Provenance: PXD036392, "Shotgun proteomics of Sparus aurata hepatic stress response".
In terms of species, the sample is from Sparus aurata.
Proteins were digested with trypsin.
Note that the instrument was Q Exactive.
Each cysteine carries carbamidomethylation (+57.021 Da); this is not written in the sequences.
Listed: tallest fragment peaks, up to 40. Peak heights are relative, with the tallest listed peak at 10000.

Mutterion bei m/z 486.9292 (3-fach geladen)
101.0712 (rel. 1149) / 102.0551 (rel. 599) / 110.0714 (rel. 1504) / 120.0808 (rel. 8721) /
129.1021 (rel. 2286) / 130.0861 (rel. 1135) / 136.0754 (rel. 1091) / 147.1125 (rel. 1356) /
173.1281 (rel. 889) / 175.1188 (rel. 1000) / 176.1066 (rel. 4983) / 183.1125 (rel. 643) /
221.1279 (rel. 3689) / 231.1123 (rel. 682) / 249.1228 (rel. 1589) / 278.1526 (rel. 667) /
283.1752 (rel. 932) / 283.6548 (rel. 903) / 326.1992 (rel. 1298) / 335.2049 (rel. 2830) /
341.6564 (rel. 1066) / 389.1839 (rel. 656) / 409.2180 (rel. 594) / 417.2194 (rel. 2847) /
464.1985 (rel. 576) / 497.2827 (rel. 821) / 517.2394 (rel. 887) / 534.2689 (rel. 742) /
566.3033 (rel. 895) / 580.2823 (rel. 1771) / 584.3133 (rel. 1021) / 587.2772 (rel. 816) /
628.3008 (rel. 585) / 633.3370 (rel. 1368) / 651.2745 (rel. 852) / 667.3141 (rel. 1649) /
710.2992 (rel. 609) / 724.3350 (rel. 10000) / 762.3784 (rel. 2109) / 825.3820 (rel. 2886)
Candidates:
- RKPDSIEVQQMK, secure, 99%
Formula: C61H107N19O20S; Monoisotopic mass: 1457.7660 Da; Explained intensity: 23%; Backbone bonds with an ion: 7 of 11; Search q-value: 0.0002; Taxon: Sparus aurata; Neutral mass: 1457.766 Da
Peak annotations: Q immonium (101.0712) | E immonium (102.0551) | y1-H2O (129.1021) | y1-NH3 (130.0861) | y1 (147.1125) | y2 (278.1526) | b5-H2O(2+) (283.6548) | y3-NH3 (389.1839) | b4 (497.2827) | y4-NH3 (517.2394) | y4 (534.2689) | b5-H2O (566.3033) | b5 (584.3133) | y5 (633.3370) | y6 (762.3784)
Apparently also in the isolation window: FTGSYGQGR (2+, m/z 486.73): y1 (175.1188) | b2 (249.1228) | y4 (417.2194) | y5 (580.2823) | y6 (667.3141) | y7 (724.3350) | y8 (825.3820)